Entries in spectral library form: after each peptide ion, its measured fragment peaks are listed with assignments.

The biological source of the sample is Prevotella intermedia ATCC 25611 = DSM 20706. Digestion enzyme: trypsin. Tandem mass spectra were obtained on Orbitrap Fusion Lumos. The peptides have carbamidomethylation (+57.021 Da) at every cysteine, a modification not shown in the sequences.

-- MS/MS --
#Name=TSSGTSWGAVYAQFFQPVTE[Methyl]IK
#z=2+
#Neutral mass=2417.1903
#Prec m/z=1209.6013
m/z,Intensität %,Zuordnung
129.102,6,y_1-18
136.075,6,immonium Y
147.113,5,y_1
178.247,25,
187.144,6,
215.139,8,
228.098,5,
245.114,7,int TE[Methyl]
260.197,7,y_2
276.134,6,int QF
297.120,5,
298.177,6,int PVT
315.130,6,b_4-18
347.171,4,int AQF
363.167,7,int YAQ
378.203,6,
385.245,5,y_3-18
398.167,7,
403.256,4,y_3
414.214,5,int WGAV
423.225,6,
441.235,16,int PVTE[Methyl]
485.202,6,
504.303,21,y_4
526.322,4,
554.319,10,int PVTE[Methyl]I
614.350,4,
661.305,6,
682.413,5,y_6-18
689.288,7,b_7-18
700.424,100,y_6
785.362,6,
799.339,5,
810.469,7,y_7-18
811.459,13,y_7-17
817.349,13,b_9-18
828.480,9,y_7
880.402,5,
884.434,5,
934.423,6,b_10
975.554,17,y_8
985.493,5,
1043.527,5,y_18^2
1103.036,5,
1122.620,19,y_9
1145.569,11,
1150.514,5,b_12-18
1175.613,5,
1183.611,6,
1184.615,10,
1234.663,6,
1250.672,9,y_10
1283.683,7,
1321.713,16,y_11
1322.719,16,y_11 isotope
1411.721,5,
1412.719,10,
1484.777,32,y_12
1539.773,5,
1540.777,8,
1583.841,14,y_13
1654.877,9,y_14
1696.830,5,
1711.902,19,y_15
Estimated probability: 90%

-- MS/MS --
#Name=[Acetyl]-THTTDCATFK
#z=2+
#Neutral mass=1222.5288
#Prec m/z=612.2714
m/z,Intensität %,Zuordnung
110.071,13,immonium H
116.071,2,a_1
120.081,13,immonium F
129.102,17,y_1-18
130.086,8,y_1-17
147.113,17,y_1
166.061,4,
178.062,2,
178.245,4,
191.093,42,
204.077,3,
209.104,3,
217.109,2,
219.088,27,
222.087,7,
235.119,17,
237.098,11,
239.114,5,int HT
245.104,4,
253.130,5,a_2
263.114,32,b_2-18
276.171,2,y_2-18
281.125,8,b_2
294.181,19,y_2
320.136,6,
364.162,8,b_3-18
395.229,11,y_3
447.675,3,
466.267,5,y_4
531.186,3,
531.738,23,y_9-18^2
540.743,21,y_9^2
549.197,4,
551.737,2,
552.237,2,
572.249,15,
580.238,3,b_5-18
581.254,8,
585.257,6,
594.262,31,
603.267,23,precursor-18^2
614.224,2,
626.297,15,y_5
632.235,5,
650.247,2,
740.264,2,b_6-18
741.324,6,y_6
769.291,2,
779.305,3,
793.294,3,
811.306,4,b_7-18
824.363,3,y_7-18
829.315,2,b_7
842.372,25,y_7
850.319,2,
868.326,2,
876.329,4,
894.342,7,
899.390,2,
912.352,7,b_8-18
925.409,9,y_8-18
930.363,2,b_8
943.419,100,y_8
953.400,3,
Estimated probability: 90%

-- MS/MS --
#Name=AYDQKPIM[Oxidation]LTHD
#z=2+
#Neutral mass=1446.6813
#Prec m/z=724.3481
m/z,Intensität %,Zuordnung
93.464,3,
101.071,12,immonium Q
103.830,3,
110.071,23,immonium H
111.568,3,
115.466,4,
126.190,4,
129.102,51,
129.668,5,
136.075,26,immonium Y
137.081,4,immonium Y isotope
147.113,8,
148.070,5,
156.406,5,
178.245,15,
202.805,5,
207.113,61,a_2
211.119,6,int TH-28
211.205,6,
215.928,5,
227.064,6,
235.108,38,b_2
239.113,5,int TH
239.150,19,
240.134,36,
244.093,23,int DQ
253.092,10,y_2-18
257.161,9,int QK
267.412,6,
271.104,56,y_2
332.448,6,
337.151,6,
350.134,25,b_3
355.161,7,
367.161,20,
372.151,22,y_3
407.156,7,int YDQ
431.884,6,
471.265,9,int PIM[Oxidation]L
478.193,25,b_4
485.237,15,y_4
540.777,8,y_9-18^2
541.272,15,y_9-17^2
644.334,7,
688.829,13,y_11^2
691.609,7,
692.350,31,precursor-64^2
778.410,68,y_7-64
824.400,9,y_7-18
842.407,100,y_7
906.509,13,y_8-64
912.816,7,
970.497,8,y_8
1011.549,6,
1043.509,11,
1069.638,7,
1113.591,10,b_10-64
1213.585,10,y_10
Estimated probability: 98%